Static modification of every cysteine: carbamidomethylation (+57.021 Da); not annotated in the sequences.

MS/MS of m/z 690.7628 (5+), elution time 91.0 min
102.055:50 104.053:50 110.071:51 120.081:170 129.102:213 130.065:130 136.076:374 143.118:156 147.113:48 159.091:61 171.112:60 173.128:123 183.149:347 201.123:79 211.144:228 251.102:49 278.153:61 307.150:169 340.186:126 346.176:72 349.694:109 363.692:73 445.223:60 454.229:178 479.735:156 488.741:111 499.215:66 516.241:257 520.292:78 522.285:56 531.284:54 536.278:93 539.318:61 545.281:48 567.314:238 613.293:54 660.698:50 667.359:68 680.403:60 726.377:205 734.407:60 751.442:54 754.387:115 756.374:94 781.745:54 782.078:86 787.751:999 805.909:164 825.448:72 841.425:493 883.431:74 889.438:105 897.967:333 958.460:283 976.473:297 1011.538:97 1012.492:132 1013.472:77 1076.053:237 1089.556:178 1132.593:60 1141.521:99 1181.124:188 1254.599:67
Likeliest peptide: SKGDQPLYSIPIENILAVEKLEEESFKMKN
Estimated confidence: 99%
Monoisotopic mass: 3448.7800 Da; Precursor error: -0.7 ppm; Matched intensity: 84%; Bonds covered: 19 of 29; Source protein: Ras GTPase-activating protein 3 (RASA3, Q14644); Position in protein: 615-644
Annotated peaks: 102.055 (E immonium), 104.053 (M immonium), 120.081 (F immonium), 136.076 (Y immonium), 143.118 (internal-AV-CO), 171.112 (internal-AV), 173.128 (internal-SI-CO), 183.149 (internal-PL-CO), 201.123 (internal-SI), 211.144 (internal-PL), 251.102 (internal-YS), 307.150 (b6²⁺), 340.186 (internal-PIE), 363.692 (b7²⁺), 445.223 (b8²⁺), 454.229 (internal-DQPL), 479.735 (b9-H2O²⁺), 488.741 (b9²⁺), 499.215 (b5-NH3), 516.241 (b5), 520.292 (y4), 536.278 (b10-H2O²⁺), 545.281 (b10²⁺), 567.314 (internal-PIENI), 613.293 (b6), 667.359 (y5), 726.377 (b7), 754.387 (y6), 756.374 (y12²⁺), 787.751 (y20³⁺), 805.909 (y13²⁺), 825.448 (y21³⁺), 841.425 (y14²⁺), 883.431 (y7), 889.438 (b8), 897.967 (y15²⁺), 958.460 (b9-H2O), 976.473 (b9), 1011.538 (y17²⁺), 1076.053 (y18²⁺), 1089.556 (b10), 1132.593 (y19²⁺), 1141.521 (y9), 1181.124 (y20²⁺), 1254.599 (y10)

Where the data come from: The sample under study is from Homo sapiens. Tryptic digests of Jurkat lysates; K-GG peptide immunoprecipitation with crosslinked antibody; offline basic reversed-phase fractionation (8 fractions) for SILAC samples; LC-MS/MS on Q Exactive. Recorded for this sample: extract: K-GG peptide immunoprecipitation; dose: 15 mg protein input. Dissociation method: HCD.